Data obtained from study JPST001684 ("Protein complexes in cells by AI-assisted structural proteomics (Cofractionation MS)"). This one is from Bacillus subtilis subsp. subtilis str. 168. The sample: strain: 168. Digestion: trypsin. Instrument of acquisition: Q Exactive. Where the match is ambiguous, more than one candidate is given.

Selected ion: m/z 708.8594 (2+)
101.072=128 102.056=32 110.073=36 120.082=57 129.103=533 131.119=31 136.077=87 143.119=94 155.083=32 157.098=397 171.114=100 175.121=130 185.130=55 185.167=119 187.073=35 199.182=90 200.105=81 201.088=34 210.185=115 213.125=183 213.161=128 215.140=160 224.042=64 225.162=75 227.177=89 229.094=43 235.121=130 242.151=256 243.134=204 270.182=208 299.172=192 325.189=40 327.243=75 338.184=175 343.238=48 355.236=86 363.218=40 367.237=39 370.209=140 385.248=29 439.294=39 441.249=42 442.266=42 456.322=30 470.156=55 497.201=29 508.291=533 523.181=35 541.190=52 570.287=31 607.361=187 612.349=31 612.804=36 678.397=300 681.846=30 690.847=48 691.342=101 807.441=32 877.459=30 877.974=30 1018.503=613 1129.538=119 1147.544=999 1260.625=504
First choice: GVLEN[-17.0265]GGEAVGLYR
Assignment confidence: favoured, 65%
Neutral mass: 1415.704 Da
Marked peaks: 102.056 imm E, 129.103 a2, 136.077 imm Y, 143.119 int(AV-CO), 157.098 b2, 171.114 int(AV), 175.121 y1, 185.167 int(VL-CO), 187.073 int(GE), 201.088 int(EA), 213.161 int(VL), 215.140 int(LE-CO), 243.134 int(LE), 270.182 b3, 338.184 y2, 508.291 y4, 607.361 y5, 678.397 y6, 807.441 y7, 1018.503 y10, 1129.538 y11-H2O, 1147.544 y11, 1260.625 y12